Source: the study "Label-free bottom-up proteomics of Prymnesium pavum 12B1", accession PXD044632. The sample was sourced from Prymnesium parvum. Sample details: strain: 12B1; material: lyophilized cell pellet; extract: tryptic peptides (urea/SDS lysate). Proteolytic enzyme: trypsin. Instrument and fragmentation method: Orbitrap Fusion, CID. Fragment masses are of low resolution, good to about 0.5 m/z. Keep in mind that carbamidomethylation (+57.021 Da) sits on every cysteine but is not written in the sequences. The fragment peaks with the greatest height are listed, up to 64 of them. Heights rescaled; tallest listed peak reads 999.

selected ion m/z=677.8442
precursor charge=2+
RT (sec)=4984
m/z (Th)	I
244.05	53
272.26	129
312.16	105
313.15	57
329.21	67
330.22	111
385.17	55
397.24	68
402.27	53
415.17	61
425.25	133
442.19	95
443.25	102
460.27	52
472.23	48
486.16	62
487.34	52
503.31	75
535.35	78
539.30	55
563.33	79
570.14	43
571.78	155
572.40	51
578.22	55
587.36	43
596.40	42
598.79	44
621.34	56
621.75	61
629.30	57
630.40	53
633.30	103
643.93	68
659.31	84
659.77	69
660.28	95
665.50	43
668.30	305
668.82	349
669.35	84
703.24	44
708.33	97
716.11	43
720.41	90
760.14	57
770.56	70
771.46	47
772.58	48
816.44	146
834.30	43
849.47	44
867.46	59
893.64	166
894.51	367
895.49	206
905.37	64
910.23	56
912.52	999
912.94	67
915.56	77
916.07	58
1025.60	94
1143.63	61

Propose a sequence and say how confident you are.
{"ESLLPVEYYNK": 0.99}

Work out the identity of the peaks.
{"587.36": "y4", "912.52": "y7", "1025.60": "y8", "330.22": "b3", "443.25": "b4", "312.16": "b3-H2O", "425.25": "b4-H2O", "621.34": "b6-H2O", "668.82": "parent-H2O++"}

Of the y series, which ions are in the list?
y4, y7 and y8.